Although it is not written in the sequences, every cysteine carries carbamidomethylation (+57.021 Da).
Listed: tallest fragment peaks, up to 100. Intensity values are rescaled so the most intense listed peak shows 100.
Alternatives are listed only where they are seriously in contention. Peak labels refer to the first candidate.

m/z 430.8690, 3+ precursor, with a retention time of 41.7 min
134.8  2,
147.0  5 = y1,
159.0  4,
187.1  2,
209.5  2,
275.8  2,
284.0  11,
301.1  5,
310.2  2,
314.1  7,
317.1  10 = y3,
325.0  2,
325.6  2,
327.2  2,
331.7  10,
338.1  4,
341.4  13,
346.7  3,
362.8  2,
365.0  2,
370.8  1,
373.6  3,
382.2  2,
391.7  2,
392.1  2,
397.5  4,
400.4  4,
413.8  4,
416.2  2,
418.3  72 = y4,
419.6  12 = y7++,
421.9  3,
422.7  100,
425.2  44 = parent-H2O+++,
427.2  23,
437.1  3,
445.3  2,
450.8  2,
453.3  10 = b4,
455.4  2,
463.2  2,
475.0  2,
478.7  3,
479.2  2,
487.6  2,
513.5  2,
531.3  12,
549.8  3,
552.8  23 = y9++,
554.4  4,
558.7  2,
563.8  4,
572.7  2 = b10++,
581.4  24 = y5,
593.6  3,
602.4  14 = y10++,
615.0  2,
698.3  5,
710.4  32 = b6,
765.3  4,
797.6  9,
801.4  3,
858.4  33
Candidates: {"SVHEPCYTGLK": 0.99}
Theoretical neutral mass: 1289.6074 Da; Precursor mass error: -17.2 ppm; Backbone bonds with an ion: 7 of 10; From protein: ATP synthase subunit alpha (atpA, A0A975BXY0)

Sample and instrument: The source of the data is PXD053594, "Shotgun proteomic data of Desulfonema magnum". The sample was taken from Desulfonema magnum str. Montpellier. The digesting enzyme was trypsin. MS used: Bruker Daltonics amaZon series. Expect fragment mass errors of up to 0.5 m/z.